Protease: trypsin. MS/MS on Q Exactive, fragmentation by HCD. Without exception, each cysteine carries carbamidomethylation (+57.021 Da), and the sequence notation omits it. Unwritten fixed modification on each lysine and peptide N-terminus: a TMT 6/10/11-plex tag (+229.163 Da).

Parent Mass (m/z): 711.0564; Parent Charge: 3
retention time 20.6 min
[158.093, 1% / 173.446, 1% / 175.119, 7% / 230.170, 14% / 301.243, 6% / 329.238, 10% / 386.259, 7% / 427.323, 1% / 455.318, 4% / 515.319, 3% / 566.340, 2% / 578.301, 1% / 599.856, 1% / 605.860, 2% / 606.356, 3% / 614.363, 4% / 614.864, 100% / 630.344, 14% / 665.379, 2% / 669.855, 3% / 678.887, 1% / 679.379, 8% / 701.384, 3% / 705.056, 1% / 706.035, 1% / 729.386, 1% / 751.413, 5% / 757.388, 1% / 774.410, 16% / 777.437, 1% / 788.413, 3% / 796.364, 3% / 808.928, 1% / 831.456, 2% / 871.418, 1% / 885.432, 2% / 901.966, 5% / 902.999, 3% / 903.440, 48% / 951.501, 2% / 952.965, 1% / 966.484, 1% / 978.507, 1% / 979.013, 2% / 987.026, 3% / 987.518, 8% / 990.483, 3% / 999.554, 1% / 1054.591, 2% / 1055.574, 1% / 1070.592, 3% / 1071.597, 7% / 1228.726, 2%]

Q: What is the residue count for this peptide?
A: The peptide has 16 residues.

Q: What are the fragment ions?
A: 158.09 is y1-NH3, 175.12 is y1, 230.17 is tag ion, 301.24 is a1, 329.24 is b1, 427.32 is int. PK-CO, 455.32 is int. PK, 515.32 is b2, 566.34 is y9^2, 605.86 is y10-H2O^2, 606.36 is y10-NH3^2, 614.86 is y10^2, 630.34 is b3, 679.38 is b8^2, 701.38 is b4, 705.06 is precursor-H2O^3, 751.41 is y13^2, 757.39 is y8-NH3, 774.41 is y8, 777.44 is b10^2, 788.41 is b5, 808.93 is y14^2, 885.43 is b6-H2O, 901.97 is y15^2, 903.44 is b6, 1228.73 is y10

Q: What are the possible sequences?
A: VWDASDPKPVSASSAR, probability 99%

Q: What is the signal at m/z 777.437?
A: m/z 777.437: b10^2, the first 10 residues (VWDASDPKPV), charge 2+.

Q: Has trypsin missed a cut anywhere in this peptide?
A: No site was missed.

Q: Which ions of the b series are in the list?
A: b1, b2, b3, b4, b5, b6, b8 and b10.

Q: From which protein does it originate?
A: AT5G14540 protein (At5g14540, B9DHK3), residues 85 to 100; number of other genes with the same peptide: 1.